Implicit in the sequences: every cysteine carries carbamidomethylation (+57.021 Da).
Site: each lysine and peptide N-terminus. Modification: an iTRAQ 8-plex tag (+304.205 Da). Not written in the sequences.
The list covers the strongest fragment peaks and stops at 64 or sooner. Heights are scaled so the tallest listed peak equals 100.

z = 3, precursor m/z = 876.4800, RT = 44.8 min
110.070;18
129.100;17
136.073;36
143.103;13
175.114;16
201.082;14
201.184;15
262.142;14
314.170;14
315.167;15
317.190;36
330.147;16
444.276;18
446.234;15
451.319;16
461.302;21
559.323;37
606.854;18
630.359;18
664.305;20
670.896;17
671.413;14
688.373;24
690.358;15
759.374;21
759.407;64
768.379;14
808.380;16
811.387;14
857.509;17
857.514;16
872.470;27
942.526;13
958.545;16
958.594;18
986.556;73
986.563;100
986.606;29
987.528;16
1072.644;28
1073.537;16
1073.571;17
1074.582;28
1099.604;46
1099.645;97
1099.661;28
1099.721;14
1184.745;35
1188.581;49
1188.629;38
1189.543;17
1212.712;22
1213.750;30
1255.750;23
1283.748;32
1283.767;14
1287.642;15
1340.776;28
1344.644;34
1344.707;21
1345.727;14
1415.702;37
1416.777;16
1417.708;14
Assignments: 317.190 is y3 | 446.234 is y4 | 559.323 is y5 | 688.373 is y6 | 759.407 is y7 | 872.470 is y8 | 1073.571 is y10 | 1188.581 is y11 | 1287.642 is y12 | 1415.702 is y14 | 857.514 is b5 | 986.556 is b6 | 1099.645 is b7 | 1212.712 is b8 | 1283.767 is b9 | 1340.776 is b10 | 670.896 is b10(2+) | 314.170 is internal LAE | 315.167 is internal SNL
Peptide call: RPGLEELLAGVDSNLAELEAAR, near certain
Modifications: only the fixed ones; Chemical formula: C106[13C]7H191N32[15N]O38; Calculated mass: 2626.4233 Da; Mass error: -2.0 ppm; Intensity explained: 38%; Bonds covered: 14 of 21; Protein: RING-type E3 ubiquitin transferase (TRIM56, A0ABI7W8R6); Position in protein: 213-234; Protein's organism: Felis catus; Observed mass: 2626.418 Da; Order taken from the database: R1-E5, S13-N14, A20-R22

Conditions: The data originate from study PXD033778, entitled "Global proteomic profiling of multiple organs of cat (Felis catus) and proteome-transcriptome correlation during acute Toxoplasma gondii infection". The sample material stems from Felis catus. Sample details: time: 7 days post-infection. The peptides result from digestion with trypsin. Instrument for these spectra: TripleTOF 5600.